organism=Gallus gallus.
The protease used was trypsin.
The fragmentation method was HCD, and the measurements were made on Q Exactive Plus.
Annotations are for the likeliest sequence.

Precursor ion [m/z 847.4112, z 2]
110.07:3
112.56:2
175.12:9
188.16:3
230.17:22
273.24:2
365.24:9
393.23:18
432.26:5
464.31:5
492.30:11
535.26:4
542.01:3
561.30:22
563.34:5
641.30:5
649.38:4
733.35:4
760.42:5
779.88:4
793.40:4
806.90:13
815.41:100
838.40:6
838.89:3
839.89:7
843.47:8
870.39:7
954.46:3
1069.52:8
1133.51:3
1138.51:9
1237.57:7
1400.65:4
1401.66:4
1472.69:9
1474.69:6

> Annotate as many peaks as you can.
175.12 = y(1) +R; 432.26 = y(4) +TVG; 561.30 = y(5) +E; 733.35 = y(7) +GD; 870.39 = y(8) +H; 393.23 = b(1) +[+229.1629]-Y; 492.30 = b(2) +V; 563.34 = b(3) +A; 1133.51 = b(8); 760.42 = b(5)-CH4SO; 1069.52 = b(8)-CH4SO; 365.24 = a(1); 464.31 = a(2); 815.41 = parent-CH4SO²⁺; 838.40 = parent-H2O²⁺; 838.89 = parent-NH3²⁺; 110.07 = imm. H; 230.17 = tag ion

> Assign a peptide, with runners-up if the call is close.
1) [+229.1629]-YVANM[+15.9949]HGDETVGR (confidence 0.99)

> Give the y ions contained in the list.
y1, y4, y5, y7 and y8.

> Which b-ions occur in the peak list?
b1, b2, b3 and b8.